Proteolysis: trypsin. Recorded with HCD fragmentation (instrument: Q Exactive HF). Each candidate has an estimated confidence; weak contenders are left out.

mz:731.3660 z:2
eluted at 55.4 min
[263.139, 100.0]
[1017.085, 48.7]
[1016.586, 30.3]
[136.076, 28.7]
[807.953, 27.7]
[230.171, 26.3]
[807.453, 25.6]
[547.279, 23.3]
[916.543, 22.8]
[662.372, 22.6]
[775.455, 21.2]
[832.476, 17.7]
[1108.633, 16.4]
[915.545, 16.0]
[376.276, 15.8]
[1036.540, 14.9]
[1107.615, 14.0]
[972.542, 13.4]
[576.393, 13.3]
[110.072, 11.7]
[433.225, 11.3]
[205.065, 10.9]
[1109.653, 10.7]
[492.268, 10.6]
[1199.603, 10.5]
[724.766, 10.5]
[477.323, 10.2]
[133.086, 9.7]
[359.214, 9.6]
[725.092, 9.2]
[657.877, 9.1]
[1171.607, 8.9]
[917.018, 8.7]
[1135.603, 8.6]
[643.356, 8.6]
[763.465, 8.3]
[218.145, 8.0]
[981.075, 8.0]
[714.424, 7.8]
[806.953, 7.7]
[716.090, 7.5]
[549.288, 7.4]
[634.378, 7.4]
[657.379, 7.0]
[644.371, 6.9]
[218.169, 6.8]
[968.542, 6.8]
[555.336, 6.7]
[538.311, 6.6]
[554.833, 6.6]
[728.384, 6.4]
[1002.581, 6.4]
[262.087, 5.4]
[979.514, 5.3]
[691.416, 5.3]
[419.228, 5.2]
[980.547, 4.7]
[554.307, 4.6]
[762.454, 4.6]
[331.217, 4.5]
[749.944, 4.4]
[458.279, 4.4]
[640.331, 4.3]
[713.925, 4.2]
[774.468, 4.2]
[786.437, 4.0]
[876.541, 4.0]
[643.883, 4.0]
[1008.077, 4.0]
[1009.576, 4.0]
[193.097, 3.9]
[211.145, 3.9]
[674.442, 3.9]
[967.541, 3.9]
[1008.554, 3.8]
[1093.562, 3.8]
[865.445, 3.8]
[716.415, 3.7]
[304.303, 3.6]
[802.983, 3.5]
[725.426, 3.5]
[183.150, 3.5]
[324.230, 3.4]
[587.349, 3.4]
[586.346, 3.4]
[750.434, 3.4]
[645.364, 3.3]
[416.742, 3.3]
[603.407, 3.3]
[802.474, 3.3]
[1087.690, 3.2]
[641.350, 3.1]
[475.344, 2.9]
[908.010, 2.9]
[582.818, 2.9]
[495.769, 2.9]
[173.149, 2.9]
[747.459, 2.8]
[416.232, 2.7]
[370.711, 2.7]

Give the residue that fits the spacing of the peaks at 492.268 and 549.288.
gap=57.020; residue=glycine (G); residue mass=57.021

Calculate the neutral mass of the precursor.
Applying (m/z − 1.00728) × 2 yields 1460.717 Da.

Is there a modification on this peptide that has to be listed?
Yes; a TMT 6/10/11-plex tag on the N-terminus and oxidation on M7.

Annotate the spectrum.
- 136.076: Y immonium
- 230.171: intact tag
- 262.087: int(GM[Oxidation]G)
- 263.139: y2
- 492.268: b2
- 549.288: b3
- 634.378: a4
- 662.372: b4
- 747.459: a5
- 775.455: b5
- 832.476: b6
- 972.542: b8-64
- 979.514: b7
- 1036.540: b8
- 1135.603: b9-64
- 1171.607: a9
- 1199.603: b9

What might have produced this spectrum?
#1 [TMT6plex]-FDGILGM[Oxidation]GYPF (confidence 99%)